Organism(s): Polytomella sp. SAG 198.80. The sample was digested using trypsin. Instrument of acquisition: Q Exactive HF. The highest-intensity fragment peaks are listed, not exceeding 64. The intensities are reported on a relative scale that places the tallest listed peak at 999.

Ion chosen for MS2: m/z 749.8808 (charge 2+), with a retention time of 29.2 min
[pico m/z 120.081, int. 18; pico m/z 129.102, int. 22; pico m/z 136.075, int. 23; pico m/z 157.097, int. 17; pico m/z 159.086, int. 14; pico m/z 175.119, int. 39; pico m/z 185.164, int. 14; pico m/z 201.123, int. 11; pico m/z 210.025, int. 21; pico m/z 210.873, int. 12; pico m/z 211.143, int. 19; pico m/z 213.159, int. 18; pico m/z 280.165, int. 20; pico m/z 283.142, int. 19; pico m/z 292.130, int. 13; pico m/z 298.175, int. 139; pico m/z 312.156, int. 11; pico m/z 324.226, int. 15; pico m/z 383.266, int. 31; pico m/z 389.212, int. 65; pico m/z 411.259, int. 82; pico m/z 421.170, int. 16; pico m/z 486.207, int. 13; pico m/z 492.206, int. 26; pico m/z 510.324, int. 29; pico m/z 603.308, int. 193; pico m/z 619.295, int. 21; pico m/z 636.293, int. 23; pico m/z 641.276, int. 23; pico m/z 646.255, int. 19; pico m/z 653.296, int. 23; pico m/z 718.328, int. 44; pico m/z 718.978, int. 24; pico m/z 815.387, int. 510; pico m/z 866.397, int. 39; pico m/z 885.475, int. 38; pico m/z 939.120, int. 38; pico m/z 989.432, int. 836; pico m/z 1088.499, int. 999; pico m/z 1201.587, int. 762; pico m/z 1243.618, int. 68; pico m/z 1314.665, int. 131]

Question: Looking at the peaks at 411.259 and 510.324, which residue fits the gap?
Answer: For a gap of 99.065, the match is valine (V), with residue mass 99.068.

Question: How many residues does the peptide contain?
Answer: Residues: 13.

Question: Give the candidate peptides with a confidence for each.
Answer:
1. SPIIVC(pam)PDVDVDR, fairly confident, 90%

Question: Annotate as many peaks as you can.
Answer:
157.097 → a2
175.119 → y1
185.164 → internal IV-CO
211.143 → internal PI
213.159 → internal IV
280.165 → b3-H2O
298.175 → b3
312.156 → internal PDV
324.226 → internal PII
383.266 → a4
389.212 → y3
411.259 → b4
510.324 → b5
603.308 → y5
641.276 → internal PDVDVD
718.328 → y6
815.387 → y7
989.432 → y8
1088.499 → y9
1201.587 → y10
1314.665 → y11

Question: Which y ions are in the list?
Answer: y1, y3, y5, y6, y7, y8, y9, y10 and y11.